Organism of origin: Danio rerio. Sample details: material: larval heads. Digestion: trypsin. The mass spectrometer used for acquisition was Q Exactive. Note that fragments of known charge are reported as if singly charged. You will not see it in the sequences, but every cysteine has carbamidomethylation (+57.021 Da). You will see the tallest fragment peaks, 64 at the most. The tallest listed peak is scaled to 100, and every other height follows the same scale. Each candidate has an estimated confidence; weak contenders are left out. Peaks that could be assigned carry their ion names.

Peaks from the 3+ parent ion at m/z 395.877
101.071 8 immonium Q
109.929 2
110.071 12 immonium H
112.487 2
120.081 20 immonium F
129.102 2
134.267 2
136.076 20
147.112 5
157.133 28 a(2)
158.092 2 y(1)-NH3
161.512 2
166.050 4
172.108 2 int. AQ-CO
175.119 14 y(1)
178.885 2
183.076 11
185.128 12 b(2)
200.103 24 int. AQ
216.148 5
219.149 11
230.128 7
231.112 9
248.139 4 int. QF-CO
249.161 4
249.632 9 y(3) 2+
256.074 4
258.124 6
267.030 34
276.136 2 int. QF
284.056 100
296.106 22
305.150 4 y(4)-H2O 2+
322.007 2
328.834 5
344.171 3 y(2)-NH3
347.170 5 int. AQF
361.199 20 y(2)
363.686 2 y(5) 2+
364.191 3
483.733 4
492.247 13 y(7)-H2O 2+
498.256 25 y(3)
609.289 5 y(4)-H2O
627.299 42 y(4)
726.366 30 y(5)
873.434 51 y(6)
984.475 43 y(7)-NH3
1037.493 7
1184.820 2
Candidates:
  LAQFVEHWR (confidence 99%)
PTMs: none
Molecular formula: C56H80N16O13
Calculated monoisotopic mass: 1184.6091 Da
Bonds covered: 7 of 8
Protein: Spectrin alpha chain, non-erythrocytic 1 (sptan1, A0A8M9PQF2)
Protein positions: 1853-1861
Precursor neutral mass: 1184.609 Da